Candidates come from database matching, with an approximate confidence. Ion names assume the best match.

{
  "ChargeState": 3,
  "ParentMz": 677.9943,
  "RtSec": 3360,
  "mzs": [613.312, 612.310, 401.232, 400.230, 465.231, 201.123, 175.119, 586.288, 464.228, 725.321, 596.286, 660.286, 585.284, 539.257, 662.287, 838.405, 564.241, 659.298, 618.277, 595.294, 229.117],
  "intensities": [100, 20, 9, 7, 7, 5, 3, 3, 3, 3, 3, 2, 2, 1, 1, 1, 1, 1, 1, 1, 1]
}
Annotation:
* 175.12 = y1
* 201.12 = a2
* 229.12 = b2
* 464.23 = y4-18
* 539.26 = y5
* 725.32 = y7
* 838.41 = y8
Sequence: DITDNYGSKSLIGEGSYGR
Confidence: highly likely, 90%
Mods: none | Error: +3.2 ppm | Intensity explained: 10% | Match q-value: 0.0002 | Stretches of unproven order: D1-I2, T3-L11, G13-E14, G15-G18

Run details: Digestion of the proteins employed trypsin. Instrument: Q Exactive HF, HCD.